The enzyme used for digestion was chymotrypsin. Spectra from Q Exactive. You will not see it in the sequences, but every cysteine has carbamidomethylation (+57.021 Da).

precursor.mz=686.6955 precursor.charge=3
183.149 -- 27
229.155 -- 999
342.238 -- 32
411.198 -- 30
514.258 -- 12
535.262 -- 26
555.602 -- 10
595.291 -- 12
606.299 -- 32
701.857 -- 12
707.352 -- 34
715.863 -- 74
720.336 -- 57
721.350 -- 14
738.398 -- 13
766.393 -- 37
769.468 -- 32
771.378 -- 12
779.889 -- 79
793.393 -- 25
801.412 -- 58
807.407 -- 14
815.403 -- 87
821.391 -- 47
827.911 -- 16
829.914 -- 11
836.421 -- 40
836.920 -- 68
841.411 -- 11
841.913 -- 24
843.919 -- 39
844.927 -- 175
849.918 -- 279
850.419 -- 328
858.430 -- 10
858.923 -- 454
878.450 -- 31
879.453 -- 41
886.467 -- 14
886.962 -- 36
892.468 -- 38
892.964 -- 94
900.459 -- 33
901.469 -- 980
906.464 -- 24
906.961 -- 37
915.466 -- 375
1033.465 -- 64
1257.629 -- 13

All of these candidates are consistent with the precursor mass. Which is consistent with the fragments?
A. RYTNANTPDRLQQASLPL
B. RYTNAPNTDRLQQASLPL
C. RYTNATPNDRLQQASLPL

Choose A, RYTNANTPDRLQQASLPL. The b and y ions that match come to 14 for A, 11 for B and 12 for C.

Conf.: 0.99
Peaks accounted for: 229.155 = y2 | 342.238 = y3 | 535.262 = b4 | 606.299 = b5 | 720.336 = b6 | 821.391 = b7 | 411.198 = b7++ | 1033.465 = b9 | 595.291 = b10++ | 715.863 = b12++ | 779.889 = b13++ | 815.403 = b14++ | 858.923 = b15++ | 915.466 = b16++ | 707.352 = b12-NH3++ | 771.378 = b13-NH3++ | 849.918 = b15-H2O++ | 850.419 = b15-NH3++ | 906.464 = b16-H2O++ | 906.961 = b16-NH3++ | 793.393 = a7